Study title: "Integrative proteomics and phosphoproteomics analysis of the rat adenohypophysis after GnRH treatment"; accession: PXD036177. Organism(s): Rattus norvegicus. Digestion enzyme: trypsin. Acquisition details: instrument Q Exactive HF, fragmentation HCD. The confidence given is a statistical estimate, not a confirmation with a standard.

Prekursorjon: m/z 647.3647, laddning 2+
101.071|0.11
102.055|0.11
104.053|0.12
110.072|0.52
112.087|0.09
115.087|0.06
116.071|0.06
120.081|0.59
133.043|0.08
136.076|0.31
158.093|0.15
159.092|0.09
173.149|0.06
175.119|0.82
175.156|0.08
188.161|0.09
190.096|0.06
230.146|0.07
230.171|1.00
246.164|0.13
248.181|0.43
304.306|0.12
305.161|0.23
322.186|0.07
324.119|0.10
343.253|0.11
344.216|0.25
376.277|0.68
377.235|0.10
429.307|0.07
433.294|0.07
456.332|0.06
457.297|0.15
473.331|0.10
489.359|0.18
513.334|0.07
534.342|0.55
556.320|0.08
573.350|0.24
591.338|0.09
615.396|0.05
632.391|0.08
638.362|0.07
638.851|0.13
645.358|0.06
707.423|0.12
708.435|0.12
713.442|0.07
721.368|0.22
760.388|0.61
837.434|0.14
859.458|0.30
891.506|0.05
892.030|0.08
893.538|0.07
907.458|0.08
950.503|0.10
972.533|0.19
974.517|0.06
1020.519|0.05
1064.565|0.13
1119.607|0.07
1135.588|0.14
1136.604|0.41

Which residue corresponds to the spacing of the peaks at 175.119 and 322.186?
The gap equals 147.067 and corresponds to phenylalanine (F), which has a residue mass of 147.068.

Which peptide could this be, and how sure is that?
{"(+229.16)-NLGMDVIFR": "very high, 99%"}

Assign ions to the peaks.
175.119 y1+; 322.186 y2+; 534.342 y4+; 837.434 y7+; 950.503 y8+; 344.216 b1+; 457.297 b2+; 645.358 b4+; 760.388 b5+; 859.458 b6+; 972.533 b7+; 1119.607 b8+; 158.093 y1-NH3+; 305.161 y2-NH3+; 429.307 a2+; 638.362 prec-H2O++; 638.851 prec-NH3++; 104.053 M immonium; 112.087 R-NH3 immonium; 120.081 F immonium; 230.171 tag ion

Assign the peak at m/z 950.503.
The peak at m/z 950.503 is y8+: the last 8 residues (LGMDVIFR), charge 1+.

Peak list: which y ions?
y1, y2, y4, y7 and y8.

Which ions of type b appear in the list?
b1, b2, b4, b5, b6, b7 and b8.

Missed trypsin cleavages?
Zero missed sites.